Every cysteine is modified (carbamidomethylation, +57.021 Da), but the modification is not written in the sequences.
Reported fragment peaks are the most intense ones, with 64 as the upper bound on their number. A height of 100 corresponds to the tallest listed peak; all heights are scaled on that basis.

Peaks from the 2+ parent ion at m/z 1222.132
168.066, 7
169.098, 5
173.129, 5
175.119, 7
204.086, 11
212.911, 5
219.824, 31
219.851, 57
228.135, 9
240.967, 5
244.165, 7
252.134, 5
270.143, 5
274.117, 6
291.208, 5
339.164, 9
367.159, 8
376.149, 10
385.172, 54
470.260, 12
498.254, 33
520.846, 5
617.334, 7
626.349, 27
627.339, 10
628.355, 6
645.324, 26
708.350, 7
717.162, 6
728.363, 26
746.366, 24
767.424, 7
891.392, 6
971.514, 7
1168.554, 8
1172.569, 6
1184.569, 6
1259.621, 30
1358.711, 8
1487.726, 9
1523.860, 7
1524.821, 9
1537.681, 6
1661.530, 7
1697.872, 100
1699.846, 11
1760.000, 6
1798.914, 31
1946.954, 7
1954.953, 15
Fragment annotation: 767.42 is y7 | 971.51 is y9 | 1259.62 is y12 | 1487.73 is y14 | 1697.87 is y16 | 1798.91 is y17 | 169.10 is b2 | 270.14 is b3 | 385.17 is b4 | 498.25 is b5 | 645.32 is b6 | 746.37 is b7 | 252.13 is b3-H2O | 367.16 is b4-H2O | 728.36 is b7-H2O | 470.26 is a5
Interpretation: PATDLFTPIEVSSNGFSALYSVK, probability 99%
Molecular formula: C112H171N25O36; Calculated mass: 2442.2319 Da; Explained intensity: 53%; Bonds covered: 10 of 22; Observed mass: 2442.249 Da; Residues the ladder does not order: P1-A2, P8-I9, E10-V11, S12-N14, G15-F16, S17-K23

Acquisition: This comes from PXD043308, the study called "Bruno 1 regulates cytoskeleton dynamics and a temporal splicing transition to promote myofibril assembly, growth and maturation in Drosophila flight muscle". The sample was sourced from Drosophila melanogaster. Experimental condition: material: flight muscle. Proteins were cut into peptides with trypsin. Instrument: Q Exactive HF; fragmentation: HCD.